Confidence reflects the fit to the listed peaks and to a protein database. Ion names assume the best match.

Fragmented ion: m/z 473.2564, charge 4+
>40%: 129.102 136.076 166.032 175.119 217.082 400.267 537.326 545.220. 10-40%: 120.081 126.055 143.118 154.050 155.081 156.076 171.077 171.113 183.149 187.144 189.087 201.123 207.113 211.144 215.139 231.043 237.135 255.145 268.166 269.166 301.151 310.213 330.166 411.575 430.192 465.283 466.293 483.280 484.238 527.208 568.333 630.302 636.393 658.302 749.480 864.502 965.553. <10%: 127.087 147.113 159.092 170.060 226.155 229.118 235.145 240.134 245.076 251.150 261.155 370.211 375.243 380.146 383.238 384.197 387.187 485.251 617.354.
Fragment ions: 175.119 is y1 +R; 400.267 is y3 +PK; 537.326 is y4 +H; 269.166 is y4^2; 636.393 is y5 +V; 749.480 is y6 +I; 375.243 is y6^2; 864.502 is y7 +D; 965.553 is y8 +T; 483.280 is y8^2; 568.333 is y10^2 +GL; 411.575 is y11^3 +P; 301.151 is b3 +KGD; 430.192 is b4 +E; 545.220 is b5 +D; 658.302 is b6 +I; 383.238 is y3-NH3; 527.208 is b5-H2O; 268.166 is internal-IPG; 330.166 is internal-LTD; 387.187 is internal-GLTD; 484.238 is internal-PGLTD
Candidate sequences:
#1 KGDEDIPGLTDIVHPKR (99%)
Modified residues: none; Chemical formula: C82H136N24O27; Calculated mass: 1889.0007 Da; Intensity explained: 39%; Bonds covered: 12 of 16; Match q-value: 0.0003

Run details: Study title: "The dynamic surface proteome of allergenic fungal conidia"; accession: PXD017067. Experimental condition: organism: Alternaria alternata; material: resting conidia. Protein cleavage by trypsin. The instrument used was Q Exactive.